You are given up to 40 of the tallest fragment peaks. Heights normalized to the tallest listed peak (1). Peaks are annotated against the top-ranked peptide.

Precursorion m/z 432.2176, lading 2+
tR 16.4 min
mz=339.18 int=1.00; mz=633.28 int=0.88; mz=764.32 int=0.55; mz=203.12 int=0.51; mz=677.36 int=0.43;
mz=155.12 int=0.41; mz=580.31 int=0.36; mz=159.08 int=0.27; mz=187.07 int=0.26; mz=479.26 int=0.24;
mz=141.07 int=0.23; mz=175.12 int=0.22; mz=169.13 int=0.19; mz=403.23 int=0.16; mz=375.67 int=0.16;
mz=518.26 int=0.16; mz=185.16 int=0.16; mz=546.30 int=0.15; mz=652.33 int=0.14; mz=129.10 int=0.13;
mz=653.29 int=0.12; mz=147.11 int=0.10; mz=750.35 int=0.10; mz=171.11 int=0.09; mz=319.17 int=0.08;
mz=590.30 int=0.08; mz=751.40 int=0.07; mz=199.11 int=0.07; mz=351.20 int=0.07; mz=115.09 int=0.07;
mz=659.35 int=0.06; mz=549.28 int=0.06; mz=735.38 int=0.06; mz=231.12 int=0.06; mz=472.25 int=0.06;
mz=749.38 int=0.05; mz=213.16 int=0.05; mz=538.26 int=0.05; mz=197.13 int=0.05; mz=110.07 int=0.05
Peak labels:
y1 147.11
y3 351.20
y5 479.26
y6 580.31
y7 677.36
y7^2 339.18
b2 187.07
y1-18 129.10
y7-18 659.35
a2 159.08
Plausible peptides:
#1 ADPTGAFGK, almost certain
PTMs: none; Formula: C38H58N10O13; Calculated mass: 862.4185 Da; Precursor error: +2.5 ppm; Species: Mus musculus

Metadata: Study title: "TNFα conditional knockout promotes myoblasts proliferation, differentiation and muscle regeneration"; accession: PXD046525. Species sampled: Mus musculus. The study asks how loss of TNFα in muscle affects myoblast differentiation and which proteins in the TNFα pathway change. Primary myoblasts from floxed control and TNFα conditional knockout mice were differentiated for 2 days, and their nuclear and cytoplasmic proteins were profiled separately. Conditions of this sample: material: primary myoblasts; genotype: floxed control (Tnf flox); time: 2 days differentiation; extract: cytoplasmic protein fraction. Digestion protease: trypsin. The mass spectrometer used was Orbitrap Exploris 480, with HCD as the fragmentation method.